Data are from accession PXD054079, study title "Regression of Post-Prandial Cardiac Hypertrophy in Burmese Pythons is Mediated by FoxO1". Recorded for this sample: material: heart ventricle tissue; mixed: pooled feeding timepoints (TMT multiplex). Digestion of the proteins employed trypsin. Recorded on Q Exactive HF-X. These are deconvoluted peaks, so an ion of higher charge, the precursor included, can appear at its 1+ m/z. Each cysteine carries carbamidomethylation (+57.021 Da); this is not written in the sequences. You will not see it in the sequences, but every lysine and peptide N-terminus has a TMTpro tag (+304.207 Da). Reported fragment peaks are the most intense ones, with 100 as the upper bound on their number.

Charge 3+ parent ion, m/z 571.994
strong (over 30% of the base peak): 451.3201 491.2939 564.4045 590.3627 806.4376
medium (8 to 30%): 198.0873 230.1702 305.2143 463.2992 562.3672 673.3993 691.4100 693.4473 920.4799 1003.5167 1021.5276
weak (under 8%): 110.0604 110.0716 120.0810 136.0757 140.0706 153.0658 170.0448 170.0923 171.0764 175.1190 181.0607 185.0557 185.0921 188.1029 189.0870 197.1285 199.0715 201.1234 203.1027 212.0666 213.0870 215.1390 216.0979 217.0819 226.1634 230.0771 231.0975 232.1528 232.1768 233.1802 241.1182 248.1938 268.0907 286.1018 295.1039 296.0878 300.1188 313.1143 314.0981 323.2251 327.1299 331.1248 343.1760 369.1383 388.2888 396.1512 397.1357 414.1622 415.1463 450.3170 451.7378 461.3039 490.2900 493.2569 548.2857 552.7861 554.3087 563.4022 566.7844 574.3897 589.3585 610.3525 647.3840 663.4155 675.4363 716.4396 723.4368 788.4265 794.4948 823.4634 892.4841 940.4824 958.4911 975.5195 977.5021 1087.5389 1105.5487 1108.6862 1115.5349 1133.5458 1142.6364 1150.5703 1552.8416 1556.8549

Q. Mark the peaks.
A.
451.3201	y1
226.1634	y1++
564.4045	y2
693.4473	y3
794.4948	y4
491.2939	b1
590.3627	b2
691.4100	b3
806.4376	b4
920.4799	b5
1021.5276	b6
1150.5703	b7
675.4363	y3-H2O
673.3993	b3-H2O
788.4265	b4-H2O
1003.5167	b6-H2O
1133.5458	b7-NH3
463.2992	a1
562.3672	a2
663.4155	a3
892.4841	a5
188.1029	NT-CO internal
189.0870	TD-CO internal
198.0873	NT-H2O internal
199.0715	TD-H2O internal
201.1234	VT internal
203.1027	TE-CO internal
213.0870	TE-H2O internal
216.0979	NT internal
217.0819	TD internal
230.0771	DN internal
231.0975	TE internal
313.1143	TDN-H2O internal
331.1248	TDN internal
305.2143	cleaved tag

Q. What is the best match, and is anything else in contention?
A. WVTDNTEIK
Match confidence: very high

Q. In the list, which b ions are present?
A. b1, b2, b3, b4, b5, b6 and b7.

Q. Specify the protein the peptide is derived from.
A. Titin (TTN, A0A9F5I8Y1), residues 16839 to 16847.

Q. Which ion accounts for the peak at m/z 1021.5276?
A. m/z 1021.5276 is identified as b6, representing the first 6 residues (WVTDNT), charge 1+.